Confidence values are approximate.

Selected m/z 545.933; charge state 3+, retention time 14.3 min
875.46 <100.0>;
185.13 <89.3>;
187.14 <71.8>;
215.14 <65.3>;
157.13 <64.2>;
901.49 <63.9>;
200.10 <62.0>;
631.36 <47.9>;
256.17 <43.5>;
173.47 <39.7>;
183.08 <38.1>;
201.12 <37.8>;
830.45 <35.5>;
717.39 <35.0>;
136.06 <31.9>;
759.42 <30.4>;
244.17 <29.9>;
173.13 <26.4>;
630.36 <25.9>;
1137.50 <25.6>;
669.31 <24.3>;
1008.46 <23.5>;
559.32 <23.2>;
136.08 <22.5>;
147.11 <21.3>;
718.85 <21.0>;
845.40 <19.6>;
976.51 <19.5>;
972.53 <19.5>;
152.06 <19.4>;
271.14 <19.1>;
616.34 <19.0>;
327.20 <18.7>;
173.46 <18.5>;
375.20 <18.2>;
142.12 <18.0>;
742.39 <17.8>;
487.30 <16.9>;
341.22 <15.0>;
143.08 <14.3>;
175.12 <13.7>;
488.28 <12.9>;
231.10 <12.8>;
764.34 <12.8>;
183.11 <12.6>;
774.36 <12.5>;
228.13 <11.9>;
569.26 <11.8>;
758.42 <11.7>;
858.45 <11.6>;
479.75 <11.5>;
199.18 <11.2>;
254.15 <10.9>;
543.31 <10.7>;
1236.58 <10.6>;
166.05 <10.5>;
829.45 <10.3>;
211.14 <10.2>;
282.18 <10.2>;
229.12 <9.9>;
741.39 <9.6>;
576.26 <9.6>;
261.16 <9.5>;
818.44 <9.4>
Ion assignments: y1 +K (147.11), y2 +P (244.17), y7 (845.40), y8 +Y (1008.46), y9 +E (1137.50), y9++ (569.26), y10 +V (1236.58), y11++ +T (669.31), y12++ +V (718.85), b2 +AQ (200.10), b2-NH3 (183.08), b7-NH3 (774.36), immonium Y (136.08)
Possible sequences: {"AQVTVEYDDENKPK": "high, 99%"}
PTMs: none; Molecular formula: C70H110N18O27; Share of listed intensity explained: 20%; Backbone bonds with an ion: 8 of 13; Observed mass: 1634.777 Da; Residues the ladder does not order: A1-Q2, D8-K12
Probable co-eluting peptide: LTGTTEAQLR, 2+, precursor 545.30. Ions: y1 (175.12), b2 (215.14), y4 (487.30), y5 (616.34), y6 (717.39), y7 (818.44), y8 (875.46), y9 (976.51)

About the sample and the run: Digestion: trypsin. MS/MS on Orbitrap Fusion, fragmentation by HCD.